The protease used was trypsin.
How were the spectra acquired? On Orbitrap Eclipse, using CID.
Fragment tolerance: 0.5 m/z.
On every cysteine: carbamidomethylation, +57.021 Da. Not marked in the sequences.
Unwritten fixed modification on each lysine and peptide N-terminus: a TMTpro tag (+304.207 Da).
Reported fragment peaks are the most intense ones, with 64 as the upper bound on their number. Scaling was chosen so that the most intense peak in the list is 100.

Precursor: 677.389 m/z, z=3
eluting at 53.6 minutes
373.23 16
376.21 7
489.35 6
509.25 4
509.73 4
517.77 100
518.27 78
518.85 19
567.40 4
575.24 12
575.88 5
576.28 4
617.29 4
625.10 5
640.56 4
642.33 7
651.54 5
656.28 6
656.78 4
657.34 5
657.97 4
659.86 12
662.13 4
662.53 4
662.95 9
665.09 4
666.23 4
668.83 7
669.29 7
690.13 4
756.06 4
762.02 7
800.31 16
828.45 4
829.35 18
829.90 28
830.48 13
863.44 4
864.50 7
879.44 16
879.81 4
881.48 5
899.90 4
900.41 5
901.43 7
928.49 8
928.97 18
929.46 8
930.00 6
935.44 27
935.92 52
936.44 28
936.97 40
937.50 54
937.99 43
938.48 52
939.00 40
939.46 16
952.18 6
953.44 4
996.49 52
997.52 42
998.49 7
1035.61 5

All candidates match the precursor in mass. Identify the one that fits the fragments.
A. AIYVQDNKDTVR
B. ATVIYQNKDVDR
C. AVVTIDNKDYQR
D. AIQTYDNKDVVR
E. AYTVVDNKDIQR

Chosen: D (AIQTYDNKDVVR). Matching b and y ions: 9 for A, 5 for B, 4 for C, 13 for D and 6 for E.

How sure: very strong
Explained peaks:
  373.23 y3
  376.21 b1
  489.35 b2
  517.77 y6(2+)
  575.24 y7(2+)
  617.29 b3
  829.90 b9(2+)
  864.50 b5-NH3
  879.44 b10(2+)
  881.48 b5
  928.97 b11(2+)
  996.49 b6
  997.52 b6 iso1